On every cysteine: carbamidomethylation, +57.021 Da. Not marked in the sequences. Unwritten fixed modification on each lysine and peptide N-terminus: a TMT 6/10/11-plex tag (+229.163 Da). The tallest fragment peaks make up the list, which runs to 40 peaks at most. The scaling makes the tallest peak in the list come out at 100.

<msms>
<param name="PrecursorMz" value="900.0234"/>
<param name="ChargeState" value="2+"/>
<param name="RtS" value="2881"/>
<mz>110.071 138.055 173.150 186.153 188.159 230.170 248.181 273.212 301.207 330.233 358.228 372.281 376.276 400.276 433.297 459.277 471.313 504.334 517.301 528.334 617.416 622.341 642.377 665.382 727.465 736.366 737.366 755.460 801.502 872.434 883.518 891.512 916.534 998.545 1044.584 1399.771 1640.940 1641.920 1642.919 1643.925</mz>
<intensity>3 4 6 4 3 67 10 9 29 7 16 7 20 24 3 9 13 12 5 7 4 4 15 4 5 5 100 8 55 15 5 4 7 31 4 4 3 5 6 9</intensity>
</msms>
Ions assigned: 376.28 [y1 +K] | 504.33 [y2 +Q] | 617.42 [y3 +L] | 801.50 [y5 +PS] | 916.53 [y6 +D] | 1044.58 [y7 +Q] | 1399.77 [y11] | 301.21 [b1 +A] | 400.28 [b2 +V] | 471.31 [b3 +A] | 528.33 [b4 +G] | 642.38 [b5 +N] | 755.46 [b6 +I] | 883.52 [b7 +Q] | 998.55 [b8 +D] | 273.21 [a1] | 372.28 [a2] | 727.47 [a6] | 891.51 [parent-NH3(2+)] | 230.17 [tag ion]
Ranking: {"AVAGNIQDPSLQK": "secure"}
Chemical formula: C73[13C]8H137N19[15N]2O24 | Calculated monoisotopic mass: 1798.0354 Da | Error: -1.8 ppm | Share of listed intensity explained: 60% | Cleavages seen: 11 of 12 | Source protein: Vinculin (VCL, A0A669ED67) | Protein positions: 803-815 | Precursor neutral mass: 1798.032 Da | Order not shown by the fragments: P9-S10

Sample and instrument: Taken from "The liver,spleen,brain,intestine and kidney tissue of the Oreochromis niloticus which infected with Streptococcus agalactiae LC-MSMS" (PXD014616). The sample analysed here came from Oreochromis niloticus niloticus. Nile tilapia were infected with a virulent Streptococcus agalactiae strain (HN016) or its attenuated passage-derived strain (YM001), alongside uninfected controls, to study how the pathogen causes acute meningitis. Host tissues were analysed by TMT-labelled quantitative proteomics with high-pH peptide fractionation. Experimental condition: fraction: 10. Protease used: trypsin. Instrument and fragmentation method: Q Exactive, HCD.